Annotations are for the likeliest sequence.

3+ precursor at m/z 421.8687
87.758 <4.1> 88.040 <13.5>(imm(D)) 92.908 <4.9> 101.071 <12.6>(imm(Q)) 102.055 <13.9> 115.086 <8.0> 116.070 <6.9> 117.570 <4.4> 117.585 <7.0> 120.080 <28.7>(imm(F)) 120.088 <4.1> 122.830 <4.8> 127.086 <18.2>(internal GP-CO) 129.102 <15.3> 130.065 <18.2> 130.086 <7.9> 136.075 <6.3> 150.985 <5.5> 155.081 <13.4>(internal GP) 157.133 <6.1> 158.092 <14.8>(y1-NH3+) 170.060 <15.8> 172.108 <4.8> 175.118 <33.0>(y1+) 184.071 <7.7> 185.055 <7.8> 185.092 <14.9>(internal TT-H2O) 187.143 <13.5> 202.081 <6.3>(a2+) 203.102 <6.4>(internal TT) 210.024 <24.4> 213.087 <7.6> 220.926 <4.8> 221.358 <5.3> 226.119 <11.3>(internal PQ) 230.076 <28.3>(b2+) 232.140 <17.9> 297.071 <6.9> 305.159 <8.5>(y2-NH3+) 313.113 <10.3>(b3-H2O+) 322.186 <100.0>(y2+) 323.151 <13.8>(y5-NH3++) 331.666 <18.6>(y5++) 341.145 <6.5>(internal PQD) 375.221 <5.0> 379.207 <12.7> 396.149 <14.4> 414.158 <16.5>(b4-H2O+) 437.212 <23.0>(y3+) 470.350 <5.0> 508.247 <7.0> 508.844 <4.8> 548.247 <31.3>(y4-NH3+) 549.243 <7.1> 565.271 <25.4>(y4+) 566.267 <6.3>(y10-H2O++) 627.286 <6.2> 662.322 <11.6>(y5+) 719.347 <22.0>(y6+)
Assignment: NDTTIGPQDFR [99%]
Modified residues: none; Calculated mass: 1262.5891 Da; Error: -3.8 ppm; Bond coverage: 7 of 10; Measured neutral mass: 1262.584 Da

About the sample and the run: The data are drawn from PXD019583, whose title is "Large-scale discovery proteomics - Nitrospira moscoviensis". Species sampled: Nitrospira moscoviensis. Recorded for this sample: run type: fraction series; strain: M-1; genome: NZ_CP011801.1; material: cells; medium: NOB mineral salts medium with nitrite; setting: membrane bioreactor, steady state; extract: soluble protein fraction, high pH reversed-phase fractionated; fraction: high pH fraction 2. Protein cleavage by trypsin. Which instrument? Q Exactive.